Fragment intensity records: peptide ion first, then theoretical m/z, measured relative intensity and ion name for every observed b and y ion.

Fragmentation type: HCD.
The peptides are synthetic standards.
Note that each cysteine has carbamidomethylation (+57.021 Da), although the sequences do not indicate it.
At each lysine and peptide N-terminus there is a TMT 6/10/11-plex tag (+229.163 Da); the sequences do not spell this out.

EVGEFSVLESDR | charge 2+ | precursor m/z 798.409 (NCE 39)
175.119 : 100% y1
290.146 : 7% y2
359.213 : 80% b1
377.178 : 41% y3
458.281 : 24% b2
506.221 : 7% y4
515.303 : 14% b3
619.305 : 11% y5
644.345 : 38% b4
718.373 : 6% y6
791.414 : 18% b5
805.405 : 9% y7
878.446 : 38% b6
952.473 : 17% y8
977.514 : 20% b7
1081.516 : 3% y9
1090.598 : 9% b8
1138.537 : 20% y10
1219.641 : 8% b9
1237.606 : 22% y11
1421.700 : 10% b11

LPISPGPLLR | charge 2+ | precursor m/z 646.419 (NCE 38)
175.119 : 21% y1
288.203 : 1% y2
326.711 : 1% y6++
343.254 : 88% b1
440.307 : 3% b2
498.340 : 2% y4
553.391 : 8% b3
555.361 : 2% y5
640.423 : 16% b4
652.414 : 14% y6
739.446 : 11% y7
794.497 : 11% b6
852.530 : 4% y8
949.583 : 100% y9
1004.634 : 4% b8
1117.718 : 3% b9

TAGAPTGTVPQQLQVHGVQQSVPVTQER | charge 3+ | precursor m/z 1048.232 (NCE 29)
175.119 : 13% y1
331.218 : 10% b1
402.255 : 6% b2
432.220 : 3% y3
459.276 : 10% b3
530.314 : 48% b4
533.268 : 10% y4
728.414 : 6% b6
729.389 : 61% y6
732.881 : 19% y13++
785.435 : 6% b7
828.457 : 6% y7
886.483 : 35% b8
908.499 : 6% b16++
915.489 : 16% y8
937.010 : 10% b17++
985.552 : 100% b9
986.544 : 68% b18++
1043.548 : 29% y9
1050.574 : 6% b19++
1079.572 : 19% y19++
1114.603 : 3% b20++
1171.607 : 23% y10
1207.653 : 3% b22++
1208.141 : 13% y22++
1210.663 : 6% b11
1270.675 : 13% y11
1307.191 : 6% y24++
1327.696 : 52% y12
1338.721 : 6% b12
1451.806 : 10% b13
1464.755 : 32% y13
1563.824 : 10% y14
1579.864 : 6% b14
1678.932 : 6% b15
1691.882 : 6% y15
1804.966 : 3% y16

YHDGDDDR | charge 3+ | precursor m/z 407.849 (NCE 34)
175.119 : 54% y1
265.650 : 100% b2++
290.146 : 72% y2
323.163 : 16% b3++
351.674 : 1% b4++
405.173 : 25% y3
409.188 : 4% b5++
415.157 : 11% y7++
466.701 : 4% b6++
520.200 : 4% y4
530.292 : 5% b2
577.221 : 49% y5
692.248 : 58% y6

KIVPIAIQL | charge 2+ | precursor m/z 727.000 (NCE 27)
260.160 : 20% y2
373.245 : 6% y3
444.282 : 1% y4
448.820 : 1% b4++
505.362 : 14% b5++
540.881 : 46% b6++
587.428 : 2% b1
597.423 : 73% b7++
654.419 : 10% y6
661.452 : 100% b8++
700.512 : 3% b2
799.581 : 14% b3
1009.717 : 4% b5
1080.755 : 9% b6
1193.839 : 15% b7

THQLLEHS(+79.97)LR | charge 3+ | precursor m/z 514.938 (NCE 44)
175.119 : 57% y1
234.642 : 18% b2++
288.203 : 17% y2
296.634 : 3% y4++
298.671 : 85% b3++
331.218 : 38% b1
355.213 : 10% b4++
411.755 : 1% b5++
468.277 : 100% b2
476.277 : 1% b6++
596.335 : 30% b3
709.419 : 6% b4
822.503 : 2% b5
951.546 : 2% b6